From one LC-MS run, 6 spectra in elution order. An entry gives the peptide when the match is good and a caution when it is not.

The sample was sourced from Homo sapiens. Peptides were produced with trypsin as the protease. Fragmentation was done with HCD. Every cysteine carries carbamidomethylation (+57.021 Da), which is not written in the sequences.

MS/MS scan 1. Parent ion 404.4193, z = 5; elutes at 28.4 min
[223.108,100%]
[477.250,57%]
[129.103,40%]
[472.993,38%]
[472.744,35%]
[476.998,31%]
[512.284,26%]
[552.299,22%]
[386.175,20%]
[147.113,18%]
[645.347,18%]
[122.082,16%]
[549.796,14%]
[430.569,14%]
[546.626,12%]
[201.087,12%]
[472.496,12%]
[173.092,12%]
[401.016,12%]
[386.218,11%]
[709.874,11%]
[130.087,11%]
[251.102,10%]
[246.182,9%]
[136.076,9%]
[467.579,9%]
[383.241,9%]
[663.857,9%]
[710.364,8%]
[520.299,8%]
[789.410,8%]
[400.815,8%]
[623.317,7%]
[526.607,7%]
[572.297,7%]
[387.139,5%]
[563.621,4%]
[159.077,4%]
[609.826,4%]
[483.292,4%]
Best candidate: IKAESAEAAKKMLEEIQ[+0.9840]K (35%) / IKAESAEAAKKMLEEIQK selected as M+1 (10%)
Observed mass: 2017.060 Da
Interpreted peaks (top candidate):
- y1-H2O, 129.10
- y1-NH3, 130.09
- y1, 147.11
- precursor-H2O 5+, 400.82
- precursor-NH3 5+, 401.02
- y11 3+, 430.57
- y12 2+, 709.87

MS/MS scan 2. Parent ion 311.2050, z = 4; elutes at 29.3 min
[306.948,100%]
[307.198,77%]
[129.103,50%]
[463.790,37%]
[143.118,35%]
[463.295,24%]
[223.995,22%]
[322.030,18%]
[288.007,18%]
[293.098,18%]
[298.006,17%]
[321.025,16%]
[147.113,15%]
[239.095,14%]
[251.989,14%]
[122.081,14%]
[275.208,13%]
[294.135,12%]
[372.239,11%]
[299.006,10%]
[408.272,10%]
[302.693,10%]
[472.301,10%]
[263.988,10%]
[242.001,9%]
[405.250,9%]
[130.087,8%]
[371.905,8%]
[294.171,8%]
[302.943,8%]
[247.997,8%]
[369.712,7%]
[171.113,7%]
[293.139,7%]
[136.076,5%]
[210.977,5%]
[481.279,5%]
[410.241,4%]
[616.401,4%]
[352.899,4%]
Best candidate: KGIQAKEVLKK (99%)
Protein's organism: Homo sapiens
Observed mass: 1240.791 Da
Order not shown by the fragments: A5-K6, E7-L9
Interpreted peaks:
- y1-H2O, 129.10
- y1-NH3, 130.09
- y1, 147.11
- y2, 275.21
- precursor-NH3 4+, 306.95
- precursor-NH3 4+ 13C, 307.20
- y9 3+, 352.90
- b7-NH3 2+, 369.71
- y10 3+, 371.91
- y10 3+ 13C, 372.24
- y7 2+, 408.27
- b4-NH3, 410.24
- y8-H2O 2+, 463.30
- y8-NH3 2+, 463.79
- y8 2+, 472.30
- b5-NH3, 481.28
- y5, 616.40

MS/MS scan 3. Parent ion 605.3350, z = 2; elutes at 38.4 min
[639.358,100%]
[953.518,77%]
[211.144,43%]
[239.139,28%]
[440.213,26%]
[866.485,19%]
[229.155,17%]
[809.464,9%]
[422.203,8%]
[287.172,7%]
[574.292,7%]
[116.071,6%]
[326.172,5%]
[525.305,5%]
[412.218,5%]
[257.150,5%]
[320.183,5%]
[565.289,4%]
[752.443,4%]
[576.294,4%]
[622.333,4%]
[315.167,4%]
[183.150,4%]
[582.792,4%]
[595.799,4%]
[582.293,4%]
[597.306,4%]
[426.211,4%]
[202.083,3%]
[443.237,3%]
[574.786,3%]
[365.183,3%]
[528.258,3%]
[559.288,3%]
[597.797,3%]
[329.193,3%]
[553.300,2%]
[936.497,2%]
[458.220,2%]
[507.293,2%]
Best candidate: [+42.0106]-TLSGGIPVNGPR (99%)
Protein's organism: Homo sapiens
Observed mass: 1208.655 Da
Order not shown by the fragments: T1-L2, P7-V8, G10-R12
Interpreted peaks:
- a1, 116.07
- internal-IP-CO, 183.15
- internal-SGG, 202.08
- internal-IP, 211.14
- a2, 229.16
- b2-H2O, 239.14
- b2, 257.15
- internal-LSGG, 315.17
- y6 2+, 320.18
- b3-H2O, 326.17
- y3, 329.19
- y4-NH3, 426.21
- b5-H2O, 440.21
- y4, 443.24
- b6-H2O, 553.30
- y6-NH3, 622.33
- y6, 639.36
- y7, 752.44
- y8, 809.46
- y9, 866.49
- y10-NH3, 936.50
- y10, 953.52

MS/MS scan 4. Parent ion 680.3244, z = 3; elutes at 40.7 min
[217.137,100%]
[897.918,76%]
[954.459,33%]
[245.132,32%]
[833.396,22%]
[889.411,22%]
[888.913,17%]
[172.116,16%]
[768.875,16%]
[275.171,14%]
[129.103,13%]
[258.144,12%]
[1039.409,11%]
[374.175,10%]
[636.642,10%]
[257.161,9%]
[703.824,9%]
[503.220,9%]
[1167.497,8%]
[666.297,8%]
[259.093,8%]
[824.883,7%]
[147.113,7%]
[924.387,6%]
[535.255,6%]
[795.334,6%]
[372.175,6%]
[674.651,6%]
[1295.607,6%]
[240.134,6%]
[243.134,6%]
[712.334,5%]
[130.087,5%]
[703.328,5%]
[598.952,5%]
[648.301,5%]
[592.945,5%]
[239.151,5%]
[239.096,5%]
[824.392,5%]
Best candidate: MLEEIQKKN[+0.9840]EEMMEQK (99%)
Protein's organism: Homo sapiens
Observed mass: 2037.951 Da
Order not shown by the fragments: M13-E14
Interpreted peaks:
- y1-H2O, 129.10
- y1-NH3, 130.09
- y1, 147.11
- a2, 217.14
- internal-LE, 243.13
- b2, 245.13
- y2-H2O, 257.16
- y2-NH3, 258.14
- internal-EE, 259.09
- y2, 275.17
- internal-LEE, 372.18
- b3, 374.18
- b4, 503.22
- y4, 535.26
- y14 3+, 598.95
- y15 3+, 636.64
- y10 2+, 648.30
- y5, 666.30
- precursor-NH3 3+, 674.65
- y11-H2O 2+, 703.33
- y11-NH3 2+, 703.82
- y11 2+, 712.33
- y12 2+, 768.88
- y6, 795.33
- y13-H2O 2+, 824.39
- y13-NH3 2+, 824.88
- y13 2+, 833.40
- y14-H2O 2+, 888.91
- y14-NH3 2+, 889.41
- y14 2+, 897.92
- y7, 924.39
- y15 2+, 954.46
- y8, 1039.41
- y9, 1167.50
- y10, 1295.61

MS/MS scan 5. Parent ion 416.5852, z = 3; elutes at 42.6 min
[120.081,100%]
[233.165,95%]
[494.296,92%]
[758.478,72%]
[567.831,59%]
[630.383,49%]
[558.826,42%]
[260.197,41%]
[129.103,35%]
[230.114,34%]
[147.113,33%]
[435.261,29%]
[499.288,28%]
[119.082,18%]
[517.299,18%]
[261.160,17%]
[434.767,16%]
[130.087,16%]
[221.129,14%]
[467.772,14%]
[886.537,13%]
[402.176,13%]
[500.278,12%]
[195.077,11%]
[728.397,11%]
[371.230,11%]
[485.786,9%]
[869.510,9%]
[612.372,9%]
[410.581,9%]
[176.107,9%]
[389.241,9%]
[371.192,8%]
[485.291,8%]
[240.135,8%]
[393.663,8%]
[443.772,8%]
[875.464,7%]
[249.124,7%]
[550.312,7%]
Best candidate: LFTQKLQELK (99%)
Protein's organism: Homo sapiens
Observed mass: 1246.734 Da
Order not shown by the fragments: none
Interpreted peaks:
- immonium F, 120.08
- y1-H2O, 129.10
- y1-NH3, 130.09
- y1, 147.11
- internal-FT-CO, 221.13
- internal-TQ, 230.11
- a2, 233.17
- internal-FT, 249.12
- y2, 260.20
- b2, 261.16
- internal-LQE, 371.19
- y3-H2O, 371.23
- y3, 389.24
- precursor-H2O 3+, 410.58
- y7-H2O 2+, 434.77
- y7-NH3 2+, 435.26
- y7 2+, 443.77
- y8-H2O 2+, 485.29
- y8-NH3 2+, 485.79
- y8 2+, 494.30
- y4-H2O, 499.29
- y4-NH3, 500.28
- y4, 517.30
- y9-H2O 2+, 558.83
- y9 2+, 567.83
- y5-H2O, 612.37
- y5, 630.38
- y6, 758.48
- y7-NH3, 869.51
- y7, 886.54

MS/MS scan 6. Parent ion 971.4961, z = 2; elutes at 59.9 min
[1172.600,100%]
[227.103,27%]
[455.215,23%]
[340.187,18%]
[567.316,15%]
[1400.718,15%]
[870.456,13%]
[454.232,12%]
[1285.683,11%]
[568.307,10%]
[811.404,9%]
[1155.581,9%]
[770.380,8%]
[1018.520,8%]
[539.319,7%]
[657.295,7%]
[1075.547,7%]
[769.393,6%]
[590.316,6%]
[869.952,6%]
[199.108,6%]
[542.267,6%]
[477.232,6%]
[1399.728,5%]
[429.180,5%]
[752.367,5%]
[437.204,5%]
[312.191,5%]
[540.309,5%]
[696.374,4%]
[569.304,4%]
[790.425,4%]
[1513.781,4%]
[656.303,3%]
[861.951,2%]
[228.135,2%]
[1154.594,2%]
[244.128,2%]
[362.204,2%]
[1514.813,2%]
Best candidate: MAPEINLPGPMSLIDNTK selected as M+1 (50%) / MAPEIN[+0.9840]LPGPMSLIDNTK (40%)
Protein's organism: Homo sapiens
Observed mass: 1940.978 Da (M+1 peak)
Interpreted peaks (top candidate):
- internal-PE-CO, 199.11
- internal-PE, 227.10
- internal-IN, 228.14
- internal-PEI, 340.19
- y3, 362.20
- b4, 429.18
- internal-PEIN, 454.23
- y4, 477.23
- b5, 542.27
- internal-PEINL, 567.32
- y5, 590.32
- b6, 656.30
- b7-NH3, 752.37
- b7, 769.39
- y7, 790.43
- y16 2+, 869.95
- y16 2+ 13C, 870.46
- y9, 1018.52
- y10, 1075.55
- y11-H2O, 1154.59
- y11-NH3, 1155.58
- y11, 1172.60
- y12, 1285.68
- y13, 1399.73